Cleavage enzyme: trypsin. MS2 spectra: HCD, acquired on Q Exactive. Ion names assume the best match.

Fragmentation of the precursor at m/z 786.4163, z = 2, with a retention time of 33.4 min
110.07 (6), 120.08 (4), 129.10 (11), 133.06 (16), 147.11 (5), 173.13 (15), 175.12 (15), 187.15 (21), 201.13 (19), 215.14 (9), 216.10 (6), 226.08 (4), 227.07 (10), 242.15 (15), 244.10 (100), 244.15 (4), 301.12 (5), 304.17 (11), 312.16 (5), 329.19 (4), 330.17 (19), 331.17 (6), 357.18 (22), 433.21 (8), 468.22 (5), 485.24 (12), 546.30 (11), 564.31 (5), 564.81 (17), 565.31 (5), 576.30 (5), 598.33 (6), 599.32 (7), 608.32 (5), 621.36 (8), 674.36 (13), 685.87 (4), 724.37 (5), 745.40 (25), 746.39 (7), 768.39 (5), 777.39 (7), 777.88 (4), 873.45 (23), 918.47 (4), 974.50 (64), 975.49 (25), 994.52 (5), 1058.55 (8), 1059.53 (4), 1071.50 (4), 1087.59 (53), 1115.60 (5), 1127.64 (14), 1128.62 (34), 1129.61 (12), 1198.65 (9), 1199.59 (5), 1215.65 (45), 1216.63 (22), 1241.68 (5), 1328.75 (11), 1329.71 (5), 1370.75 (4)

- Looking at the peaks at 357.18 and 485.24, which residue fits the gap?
  The observed gap, 128.06, agrees with the residue mass of glutamine (Q), 128.06.

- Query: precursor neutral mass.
  The neutral mass is 1570.818 Da, from (m/z − 1.00728) × 2.

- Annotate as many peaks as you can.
  175.12 is y1; 187.15 is int. LT-CO; 215.14 is int. LT; 216.10 is a2; 226.08 is b2-H2O; 227.07 is b2-NH3; 242.15 is int. QI; 244.10 is b2; 304.17 is y2; 329.19 is a3; 357.18 is b3; 433.21 is y3; 485.24 is b4; 546.30 is y4; 598.33 is b5; 599.32 is y10-H2O 2+; 674.36 is y5; 745.40 is y6; 873.45 is y7; 974.50 is y8; 1087.59 is y9; 1215.65 is y10; 1328.75 is y11

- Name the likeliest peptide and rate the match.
  1) DQIQLTQAQLEER - 99%

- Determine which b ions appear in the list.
  b2, b3, b4 and b5.

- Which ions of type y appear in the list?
  y1, y2, y3, y4, y5, y6, y7, y8, y9, y10 and y11.

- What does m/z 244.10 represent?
  Assignment for m/z 244.10: b2, i.e. the first 2 residues (DQ), charge 1+.

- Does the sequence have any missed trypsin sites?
  There are none.